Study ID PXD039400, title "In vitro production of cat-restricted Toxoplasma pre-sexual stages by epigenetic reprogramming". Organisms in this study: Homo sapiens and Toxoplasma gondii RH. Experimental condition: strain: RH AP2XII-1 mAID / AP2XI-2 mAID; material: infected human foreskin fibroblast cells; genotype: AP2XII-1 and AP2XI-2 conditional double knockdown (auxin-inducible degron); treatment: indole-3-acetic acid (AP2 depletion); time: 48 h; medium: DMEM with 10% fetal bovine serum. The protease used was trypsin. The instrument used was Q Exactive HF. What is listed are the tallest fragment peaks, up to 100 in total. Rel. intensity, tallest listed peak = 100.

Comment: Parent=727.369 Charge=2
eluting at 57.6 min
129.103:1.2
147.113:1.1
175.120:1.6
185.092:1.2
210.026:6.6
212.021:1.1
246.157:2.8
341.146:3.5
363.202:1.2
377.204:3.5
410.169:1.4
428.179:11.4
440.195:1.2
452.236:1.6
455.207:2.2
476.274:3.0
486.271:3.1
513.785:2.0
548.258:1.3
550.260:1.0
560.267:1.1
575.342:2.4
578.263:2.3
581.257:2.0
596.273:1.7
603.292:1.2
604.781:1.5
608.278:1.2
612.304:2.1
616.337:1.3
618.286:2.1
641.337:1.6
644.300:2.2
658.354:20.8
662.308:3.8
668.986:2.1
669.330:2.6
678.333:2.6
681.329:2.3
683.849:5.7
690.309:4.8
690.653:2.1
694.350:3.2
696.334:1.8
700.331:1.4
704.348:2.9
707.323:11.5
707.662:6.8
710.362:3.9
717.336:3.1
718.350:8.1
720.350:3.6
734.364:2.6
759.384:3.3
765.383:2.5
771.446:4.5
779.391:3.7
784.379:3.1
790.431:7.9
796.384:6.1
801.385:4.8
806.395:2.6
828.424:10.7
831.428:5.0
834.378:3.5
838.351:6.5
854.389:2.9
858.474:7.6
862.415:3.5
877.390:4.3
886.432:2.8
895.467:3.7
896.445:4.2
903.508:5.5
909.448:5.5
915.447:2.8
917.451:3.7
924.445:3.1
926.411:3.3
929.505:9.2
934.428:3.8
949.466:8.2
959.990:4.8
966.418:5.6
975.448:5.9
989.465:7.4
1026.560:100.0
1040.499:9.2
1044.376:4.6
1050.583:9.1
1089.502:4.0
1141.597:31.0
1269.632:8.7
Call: SPQDPASLPVTDAR (very strong)
Chemical formula: C61H100N18O23
Bond coverage: 10 of 13
Source protein: Translation initiation factor eIF2B subunit beta (TGRH88_052190, A0A7J6JX66)
Taxon: Toxoplasma gondii
Observed mass: 1452.723 Da
Order taken from the database: P9-D12
Annotated peaks:
| m/z | ion |
|---|---|
| 175.120 | y1+ |
| 185.092 | b2+ |
| 246.157 | y2+ |
| 341.146 | PQD internal |
| 410.169 | b4-H2O+ |
| 428.179 | b4+ |
| 513.785 | y10++ |
| 578.263 | b6-H2O+ |
| 596.273 | b6+ |
| 658.354 | y6+ |
| 683.849 | y13++ |
| 771.446 | y7+ |
| 796.384 | b8+ |
| 858.474 | y8+ |
| 929.505 | y9+ |
| 1026.560 | y10+ |
| 1141.597 | y11+ |
| 1269.632 | y12+ |